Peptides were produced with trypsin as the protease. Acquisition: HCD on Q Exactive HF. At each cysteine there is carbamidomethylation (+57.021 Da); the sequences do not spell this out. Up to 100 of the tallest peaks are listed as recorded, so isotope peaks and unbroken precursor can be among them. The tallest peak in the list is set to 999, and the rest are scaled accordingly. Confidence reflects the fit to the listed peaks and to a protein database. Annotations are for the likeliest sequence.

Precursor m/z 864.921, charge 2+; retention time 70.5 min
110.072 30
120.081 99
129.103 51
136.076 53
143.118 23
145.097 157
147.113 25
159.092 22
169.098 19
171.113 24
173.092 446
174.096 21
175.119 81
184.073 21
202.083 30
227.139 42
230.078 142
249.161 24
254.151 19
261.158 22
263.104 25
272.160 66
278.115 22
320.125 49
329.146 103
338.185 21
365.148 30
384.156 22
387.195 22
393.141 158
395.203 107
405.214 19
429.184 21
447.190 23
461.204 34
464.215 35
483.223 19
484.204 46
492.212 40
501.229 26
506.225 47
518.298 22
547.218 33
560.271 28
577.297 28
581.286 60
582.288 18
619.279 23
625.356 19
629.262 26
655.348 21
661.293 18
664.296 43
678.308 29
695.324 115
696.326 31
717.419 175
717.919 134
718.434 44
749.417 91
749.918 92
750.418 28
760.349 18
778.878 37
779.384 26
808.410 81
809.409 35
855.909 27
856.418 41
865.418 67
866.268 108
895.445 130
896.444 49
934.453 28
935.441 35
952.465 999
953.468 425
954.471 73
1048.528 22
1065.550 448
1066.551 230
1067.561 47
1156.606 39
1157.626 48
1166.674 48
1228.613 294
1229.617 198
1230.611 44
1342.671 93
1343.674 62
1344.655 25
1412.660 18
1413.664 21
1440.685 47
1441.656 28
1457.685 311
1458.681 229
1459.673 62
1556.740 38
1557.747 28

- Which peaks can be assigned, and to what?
  952.465 → y8
1065.550 → y9
173.092 → b2
953.468 → y8+i
1457.685 → y12
1228.613 → y10
1066.551 → y9+i
1458.681 → y12+i
1229.617 → y10+i
393.141 → N(deam)NY internal
145.097 → a2
230.078 → N(deam)N internal
895.445 → y7
695.324 → y5
395.203 → y3
329.146 → VN(deam)N internal
1342.671 → y11
808.410 → y6
175.119 → y1
954.471 → y8+2i
272.160 → b3
1459.673 → y12+2i
1343.674 → y11+i
581.286 → y4
136.076 → Y immonium
896.444 → y7+i
506.225 → N(deam)NYI internal
1067.561 → y9+2i
484.204 → b5-NH3
1230.611 → y10+2i
664.296 → b6
856.418 → p-NH3^2
492.212 → VN(deam)NY internal
1556.740 → y13
778.878 → y13^2
935.441 → y8-NH3
809.409 → y6+i
696.326 → y5+i
202.083 → N(deam)N-CO internal
678.308 → y5-NH3
934.453 → y8-H2O
1557.747 → y13+i
855.909 → p-H2O^2
501.229 → b5
779.384 → y13^2+i
171.113 → AV internal
143.118 → AV-CO internal
1048.528 → y9-NH3
278.115 → NY internal
159.092 → W immonium
174.096 → b2+i
338.185 → y2
254.151 → b3-H2O
483.223 → b5-H2O
760.349 → b7-NH3
582.288 → y4+i

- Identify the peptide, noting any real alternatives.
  {"TAVN(deam)NYIGSLNWGYR": "98%"}

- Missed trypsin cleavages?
  None present.

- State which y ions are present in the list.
  y1, y2, y3, y4, y5, y6, y7, y8, y9, y10, y11, y12 and y13.

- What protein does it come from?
  thioredoxin-disulfide reductase (NADPH) (txnrd3, A0A8M1PCD1), residues 206 to 220.